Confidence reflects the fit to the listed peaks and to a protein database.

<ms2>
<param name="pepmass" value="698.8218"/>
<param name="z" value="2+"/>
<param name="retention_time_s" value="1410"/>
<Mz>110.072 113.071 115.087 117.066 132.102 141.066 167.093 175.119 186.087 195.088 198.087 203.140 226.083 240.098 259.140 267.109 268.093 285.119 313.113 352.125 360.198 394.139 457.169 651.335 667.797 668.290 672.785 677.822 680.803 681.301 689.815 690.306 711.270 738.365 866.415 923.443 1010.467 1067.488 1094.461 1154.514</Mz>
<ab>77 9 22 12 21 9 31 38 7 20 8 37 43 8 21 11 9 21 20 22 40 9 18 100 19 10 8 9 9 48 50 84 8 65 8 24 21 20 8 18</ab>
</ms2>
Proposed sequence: [Carbamidomethyl]-QGSGSGQSPGHGQR
How sure: 0.70
Other candidates: something unlisted, 0.30
Fragment assignments:
* 110.072 = imm. H
* 167.093 = GH-CO internal
* 175.119 = y1
* 186.087 = b1
* 195.088 = GH internal
* 226.083 = b2-NH3
* 313.113 = b3-NH3
* 360.198 = y3
* 457.169 = b5-NH3
* 651.335 = y6
* 689.815 = precursor-H2O^2
* 690.306 = precursor-NH3^2
* 738.365 = y7
* 866.415 = y8
* 923.443 = y9
* 1010.467 = y10
* 1067.488 = y11
* 1094.461 = b12
* 1154.514 = y12

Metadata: The biological material was derived from Homo sapiens. Sample details: material: skin stratum corneum (tape strip); clinical group: normal skin. The peptides result from digestion with trypsin. These are HCD spectra acquired on Q Exactive.